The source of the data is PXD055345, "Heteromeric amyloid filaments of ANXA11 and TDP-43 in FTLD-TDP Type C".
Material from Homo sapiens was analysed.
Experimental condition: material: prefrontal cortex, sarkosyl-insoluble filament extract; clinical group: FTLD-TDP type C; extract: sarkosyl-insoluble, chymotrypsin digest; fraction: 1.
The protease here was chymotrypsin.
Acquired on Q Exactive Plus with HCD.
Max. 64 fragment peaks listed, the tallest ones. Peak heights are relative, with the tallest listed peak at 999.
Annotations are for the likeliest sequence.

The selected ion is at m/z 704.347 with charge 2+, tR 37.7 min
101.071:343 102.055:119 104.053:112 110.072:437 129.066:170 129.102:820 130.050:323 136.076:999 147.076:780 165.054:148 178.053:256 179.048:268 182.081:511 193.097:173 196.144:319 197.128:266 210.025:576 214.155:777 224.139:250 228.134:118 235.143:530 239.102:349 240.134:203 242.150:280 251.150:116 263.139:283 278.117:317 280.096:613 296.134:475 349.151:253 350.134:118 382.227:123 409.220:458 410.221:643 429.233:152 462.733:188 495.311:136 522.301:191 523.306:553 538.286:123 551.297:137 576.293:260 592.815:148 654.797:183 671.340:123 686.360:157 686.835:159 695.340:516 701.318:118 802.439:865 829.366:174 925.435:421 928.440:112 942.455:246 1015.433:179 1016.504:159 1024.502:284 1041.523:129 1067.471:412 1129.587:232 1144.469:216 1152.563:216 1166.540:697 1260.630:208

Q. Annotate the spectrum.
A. Y immonium (136.076); a2 (214.155); y10 (1166.540); precursor-H2O^2+ (695.340); y1 (182.081); b8-NH3 (925.435); y9 (1067.471); y2 (239.102); a1 (101.071); b9-NH3 (1024.502); b2 (242.150); b10-H2O^2+ (576.293); y3-H2O (349.151); b2-H2O (224.139); b8 (942.455); b10-NH3 (1152.563); b8-H2O^2+ (462.733); b9 (1041.523); y3-NH3 (350.134)

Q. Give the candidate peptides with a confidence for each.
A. QIVTNRDDVQGY
Match confidence: 99%

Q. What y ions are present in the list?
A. y1, y2, y9 and y10.

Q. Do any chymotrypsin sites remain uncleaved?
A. No site was missed.